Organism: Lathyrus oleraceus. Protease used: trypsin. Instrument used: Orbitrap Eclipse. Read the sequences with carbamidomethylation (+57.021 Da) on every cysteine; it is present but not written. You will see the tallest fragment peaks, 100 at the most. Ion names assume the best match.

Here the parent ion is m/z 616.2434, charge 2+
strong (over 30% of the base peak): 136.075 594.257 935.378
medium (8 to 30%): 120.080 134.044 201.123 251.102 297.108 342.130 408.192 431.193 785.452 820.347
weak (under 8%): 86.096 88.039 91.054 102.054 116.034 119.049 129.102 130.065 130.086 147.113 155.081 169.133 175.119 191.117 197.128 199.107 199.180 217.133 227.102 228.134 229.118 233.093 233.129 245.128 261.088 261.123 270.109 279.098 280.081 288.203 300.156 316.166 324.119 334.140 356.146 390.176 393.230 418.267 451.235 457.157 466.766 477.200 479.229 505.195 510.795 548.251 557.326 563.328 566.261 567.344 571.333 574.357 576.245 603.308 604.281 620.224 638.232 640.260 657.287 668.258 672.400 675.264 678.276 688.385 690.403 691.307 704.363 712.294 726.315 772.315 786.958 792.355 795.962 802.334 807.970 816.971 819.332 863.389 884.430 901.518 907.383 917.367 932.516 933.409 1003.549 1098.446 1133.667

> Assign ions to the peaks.
134.044 (y1); 297.108 (y2); 638.232 (y5); 261.123 (b2); 408.192 (b3); 479.229 (b4); 594.257 (b5); 691.307 (b6); 820.347 (b7); 935.378 (b8); 1098.446 (b9); 116.034 (y1-18); 279.098 (y2-18); 620.224 (y5-18); 390.176 (b3-18); 576.245 (b5-18); 802.334 (b7-18); 917.367 (b8-18); 233.129 (a2); 451.235 (a4); 566.261 (a5); 792.355 (a7); 907.383 (a8); 199.107 (internal PE-28); 217.133 (internal PF-28); 227.102 (internal PE); 245.128 (internal PF); 316.166 (internal PFA); 324.119 (internal DPE-18); 334.140 (internal FAD); 342.130 (internal DPE); 431.193 (internal PFAD); 457.157 (internal DPED); 505.195 (internal PEDY); 657.287 (internal PFADPE); 88.039 (D immonium); 102.054 (E immonium); 120.080 (F immonium); 136.075 (Y immonium)

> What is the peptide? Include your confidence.
YPFADPEDYD
Certainty: 0.95

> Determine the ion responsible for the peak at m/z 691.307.
m/z: 691.307 | Ion: b6 | Description: the first 6 residues (YPFADP), charge 1+